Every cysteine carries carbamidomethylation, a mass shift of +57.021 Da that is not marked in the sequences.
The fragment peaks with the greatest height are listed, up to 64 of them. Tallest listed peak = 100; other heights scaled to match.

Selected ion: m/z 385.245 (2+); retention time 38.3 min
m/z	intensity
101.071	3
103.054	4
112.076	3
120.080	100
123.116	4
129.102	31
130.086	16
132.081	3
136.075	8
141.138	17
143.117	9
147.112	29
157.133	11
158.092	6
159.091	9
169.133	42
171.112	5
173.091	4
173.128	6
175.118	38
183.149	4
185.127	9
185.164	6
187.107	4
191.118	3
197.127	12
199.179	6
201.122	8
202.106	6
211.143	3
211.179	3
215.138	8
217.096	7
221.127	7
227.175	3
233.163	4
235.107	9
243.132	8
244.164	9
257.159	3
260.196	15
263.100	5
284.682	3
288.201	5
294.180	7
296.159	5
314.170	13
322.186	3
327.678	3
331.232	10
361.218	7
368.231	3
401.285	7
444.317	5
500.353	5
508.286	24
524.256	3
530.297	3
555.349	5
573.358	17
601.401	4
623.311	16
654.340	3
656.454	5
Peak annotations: 147.112 (y1), 260.196 (y2), 331.232 (y3), 444.317 (y4), 129.102 (y1-H2O), 130.086 (y1-NH3), 201.122 (a2)
Peptide call: IN[+0.9840]PLALK
Match confidence: tentative
Next best: LPDLALK, doubtful
Different peptides fit this precursor.
Measured neutral mass: 768.475 Da

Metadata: Sampled organism(s): Homo sapiens. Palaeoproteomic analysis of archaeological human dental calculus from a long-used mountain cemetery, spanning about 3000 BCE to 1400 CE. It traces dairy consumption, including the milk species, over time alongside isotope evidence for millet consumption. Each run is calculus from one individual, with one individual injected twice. Sample conditions: material: dental calculus; extract: EDTA demineralization, FASP tryptic digest. The protease used was trypsin. Instrument used: Q Exactive HF.